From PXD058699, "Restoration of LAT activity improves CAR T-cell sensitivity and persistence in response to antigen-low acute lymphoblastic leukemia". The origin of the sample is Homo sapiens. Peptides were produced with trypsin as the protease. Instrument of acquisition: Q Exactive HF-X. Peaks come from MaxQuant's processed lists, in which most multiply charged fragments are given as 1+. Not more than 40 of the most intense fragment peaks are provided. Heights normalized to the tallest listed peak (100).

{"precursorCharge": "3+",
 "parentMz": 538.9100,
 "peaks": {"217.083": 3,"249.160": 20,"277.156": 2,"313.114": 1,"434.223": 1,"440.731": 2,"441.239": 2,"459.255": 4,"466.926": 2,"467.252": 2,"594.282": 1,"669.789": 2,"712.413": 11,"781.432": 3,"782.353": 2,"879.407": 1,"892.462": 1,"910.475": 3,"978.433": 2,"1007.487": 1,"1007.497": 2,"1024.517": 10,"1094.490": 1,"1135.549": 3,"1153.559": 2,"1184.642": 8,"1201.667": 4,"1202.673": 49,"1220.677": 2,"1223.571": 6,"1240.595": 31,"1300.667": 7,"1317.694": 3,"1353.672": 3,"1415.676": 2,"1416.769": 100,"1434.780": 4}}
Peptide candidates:
1. YISENES[Phospho]PRPSQK: 98%
Modifications: phosphorylation on S7
Chemical formula: C65H104N19O27P
Monoisotopic mass: 1613.7087 Da
Precursor error: -0.3 ppm
Intensity explained: 31%
Protein: Ubiquitin carboxyl-terminal hydrolase 1 (USP1, O94782)
Taxon: Homo sapiens
Neutral mass: 1613.708 Da
Fragment matches: a2 = 249.16, b2 = 277.16, y4-H2O = 441.24, y4 = 459.26, y11++ = 669.79, y6 = 712.41, y7-H3PO4 = 781.43, y7 = 879.41, y8-H3PO4 = 910.48, y9-H3PO4 = 1024.52, y10-H3PO4 = 1153.56, y11-H3PO4 = 1240.60, y12-H3PO4 = 1353.67